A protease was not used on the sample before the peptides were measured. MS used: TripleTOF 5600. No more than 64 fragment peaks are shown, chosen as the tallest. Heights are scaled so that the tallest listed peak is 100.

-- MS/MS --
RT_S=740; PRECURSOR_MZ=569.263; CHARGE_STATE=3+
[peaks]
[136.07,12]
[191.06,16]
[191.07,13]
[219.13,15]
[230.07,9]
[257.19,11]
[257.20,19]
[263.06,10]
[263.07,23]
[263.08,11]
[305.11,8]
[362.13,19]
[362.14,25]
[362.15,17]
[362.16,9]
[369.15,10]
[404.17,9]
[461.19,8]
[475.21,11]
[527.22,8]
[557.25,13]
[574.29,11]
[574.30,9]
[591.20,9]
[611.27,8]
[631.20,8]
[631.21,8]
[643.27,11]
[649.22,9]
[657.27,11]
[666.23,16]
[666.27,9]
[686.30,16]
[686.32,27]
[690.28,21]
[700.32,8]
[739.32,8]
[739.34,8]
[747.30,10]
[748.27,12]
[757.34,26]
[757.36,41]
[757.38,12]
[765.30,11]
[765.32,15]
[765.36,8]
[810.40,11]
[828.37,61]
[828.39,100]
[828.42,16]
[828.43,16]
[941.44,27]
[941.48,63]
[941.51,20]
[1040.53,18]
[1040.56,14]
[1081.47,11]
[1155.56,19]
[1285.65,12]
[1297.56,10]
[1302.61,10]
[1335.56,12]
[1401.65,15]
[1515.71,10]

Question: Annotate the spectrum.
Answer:
ion	m/z
y2	191.07
y3	305.11
y7	765.30
b6	686.32
b7	757.34
b8	828.39
b9	941.48
b10	1040.53
b11	1155.56
b12	1302.61
b13	1401.65
b14	1515.71
y6-NH3	649.22
y7-H2O	747.30
y7-NH3	748.27
b7-H2O	739.34
int. VDM(ox)	362.13

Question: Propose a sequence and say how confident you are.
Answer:
1. GKDQQEAALVDM(ox)VNDG (0.99)